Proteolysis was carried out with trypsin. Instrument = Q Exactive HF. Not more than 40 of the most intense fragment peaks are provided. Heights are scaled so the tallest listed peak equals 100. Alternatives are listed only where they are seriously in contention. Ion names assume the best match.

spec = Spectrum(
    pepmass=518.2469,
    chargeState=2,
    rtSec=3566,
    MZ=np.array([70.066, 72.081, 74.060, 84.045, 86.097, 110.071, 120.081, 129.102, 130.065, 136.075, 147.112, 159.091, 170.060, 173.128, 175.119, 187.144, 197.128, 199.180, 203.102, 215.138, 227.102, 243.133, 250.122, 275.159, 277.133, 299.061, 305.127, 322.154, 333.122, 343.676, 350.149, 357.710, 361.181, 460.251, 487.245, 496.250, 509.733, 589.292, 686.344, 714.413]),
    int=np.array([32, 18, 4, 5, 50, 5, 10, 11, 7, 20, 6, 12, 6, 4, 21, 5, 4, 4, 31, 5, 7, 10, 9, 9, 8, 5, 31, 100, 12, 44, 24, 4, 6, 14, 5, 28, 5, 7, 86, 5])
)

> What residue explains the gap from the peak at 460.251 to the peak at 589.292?
The match is glutamate (E): gap 129.041, residue mass 129.043.

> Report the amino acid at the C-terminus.
Residue: arginine (R).

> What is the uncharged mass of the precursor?
Evaluating 2 × (m/z − 1.00728) gives 1034.479 Da.

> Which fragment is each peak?
70.066 is imm P, 72.081 is imm V, 84.045 is imm E-H2O, 136.075 is imm Y, 159.091 is imm W, 175.119 is y1, 227.102 is int(PE), 322.154 is a2, 343.676 is y6++, 350.149 is b2, 361.181 is y3, 460.251 is y4, 509.733 is p-NH3++, 589.292 is y5, 686.344 is y6

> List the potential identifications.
{"WYPEVADR": 0.99}